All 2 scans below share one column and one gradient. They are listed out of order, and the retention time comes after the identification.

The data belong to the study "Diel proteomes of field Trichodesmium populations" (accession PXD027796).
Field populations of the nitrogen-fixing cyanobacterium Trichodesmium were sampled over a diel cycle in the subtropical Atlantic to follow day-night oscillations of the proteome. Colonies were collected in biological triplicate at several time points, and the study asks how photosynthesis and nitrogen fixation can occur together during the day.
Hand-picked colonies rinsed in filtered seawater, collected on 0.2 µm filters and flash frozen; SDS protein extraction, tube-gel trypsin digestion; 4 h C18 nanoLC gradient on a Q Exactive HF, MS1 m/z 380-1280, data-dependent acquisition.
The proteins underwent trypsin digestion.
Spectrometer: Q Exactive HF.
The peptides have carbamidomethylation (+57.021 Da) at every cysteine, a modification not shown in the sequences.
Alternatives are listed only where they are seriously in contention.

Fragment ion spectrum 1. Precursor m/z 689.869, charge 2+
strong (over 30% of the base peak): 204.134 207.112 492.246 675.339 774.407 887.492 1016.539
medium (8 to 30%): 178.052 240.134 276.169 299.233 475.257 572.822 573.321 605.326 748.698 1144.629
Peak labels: y9 (1016.539); y6 (675.339); y8 (887.492); a2 (207.112); y7 (774.407); b4 (492.246); y2 (204.134); y10 (1144.629); b5 (605.326); internal-FK (276.169); y10^2+ (572.822); y4 (475.257)
Sequence: SFKELVAERN(deam)GK
Reliability: 98%
Close rivals: none
RT (min): 64.3

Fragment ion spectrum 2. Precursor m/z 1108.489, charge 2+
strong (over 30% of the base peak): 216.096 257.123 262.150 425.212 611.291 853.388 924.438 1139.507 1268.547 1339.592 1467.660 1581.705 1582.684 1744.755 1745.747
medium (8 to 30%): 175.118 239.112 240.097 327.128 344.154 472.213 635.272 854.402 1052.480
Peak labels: y11 (1339.592); y13 (1581.705); y3 (425.212); y9 (1139.507); y10 (1268.547); y2 (262.150); y14 iso1 (1745.747); y4 (611.291); internal-QQ (257.123); y14 (1744.755); b2 (216.096); y12 (1467.660); y6 (853.388); y7 (924.438); b3-17 (327.128); b4 (472.213); b3 (344.154); y8 (1052.480); b5 (635.272); y1 (175.118)
Sequence: SQQQYNQAQ(deam)SQANQWYSR
Reliability: 99%
Close rivals: none
RT (min): 104.6